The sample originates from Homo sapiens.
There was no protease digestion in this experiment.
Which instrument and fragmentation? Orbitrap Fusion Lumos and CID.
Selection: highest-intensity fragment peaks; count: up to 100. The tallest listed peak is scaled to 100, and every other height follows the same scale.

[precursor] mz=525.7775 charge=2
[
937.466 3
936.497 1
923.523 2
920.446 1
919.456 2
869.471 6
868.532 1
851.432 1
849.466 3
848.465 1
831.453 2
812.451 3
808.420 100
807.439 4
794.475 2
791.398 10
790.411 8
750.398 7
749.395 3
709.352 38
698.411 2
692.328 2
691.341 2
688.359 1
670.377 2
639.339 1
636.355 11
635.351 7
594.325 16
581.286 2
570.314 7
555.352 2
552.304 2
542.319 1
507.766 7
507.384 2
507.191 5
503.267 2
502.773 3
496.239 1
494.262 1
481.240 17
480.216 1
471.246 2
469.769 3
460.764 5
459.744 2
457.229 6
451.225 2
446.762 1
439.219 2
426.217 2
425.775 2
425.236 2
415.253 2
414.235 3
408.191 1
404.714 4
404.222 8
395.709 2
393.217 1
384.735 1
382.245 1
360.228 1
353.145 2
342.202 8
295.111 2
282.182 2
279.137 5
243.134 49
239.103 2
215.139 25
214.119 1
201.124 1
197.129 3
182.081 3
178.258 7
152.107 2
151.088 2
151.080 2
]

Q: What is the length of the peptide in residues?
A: It contains 9 residues.

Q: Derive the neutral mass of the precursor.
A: It is 1049.540 Da, since (m/z − 1.00728) × 2 gives that value.

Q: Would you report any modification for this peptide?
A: None to report.

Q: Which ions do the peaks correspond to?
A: y1 at 182.08, a2 at 215.14, y2 at 239.10, b2 at 243.13, b3 at 342.20, y3 at 353.15, y7-H2O^2 at 395.71, y7^2 at 404.71, b4-H2O at 439.22, b4 at 457.23, y4 at 481.24, a5 at 542.32, b5-H2O at 552.30, b5 at 570.31, y5 at 594.33, y6-H2O at 691.34, y6-NH3 at 692.33, b6 at 698.41, y6 at 709.35, y7-H2O at 790.41, y7-NH3 at 791.40, y7 at 808.42, b7 at 812.45, b8 at 869.47, y8-H2O at 919.46, y8 at 937.47

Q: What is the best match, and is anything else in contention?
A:
  LEVDLKNGY (confidence 0.99)
Likely co-fragmented peptide: ISVNPYRSL, 2+, precursor 524.79. Ions: b2 at 201.12, b4 at 414.24, y5 at 635.35, y6 at 749.40, y7 at 848.47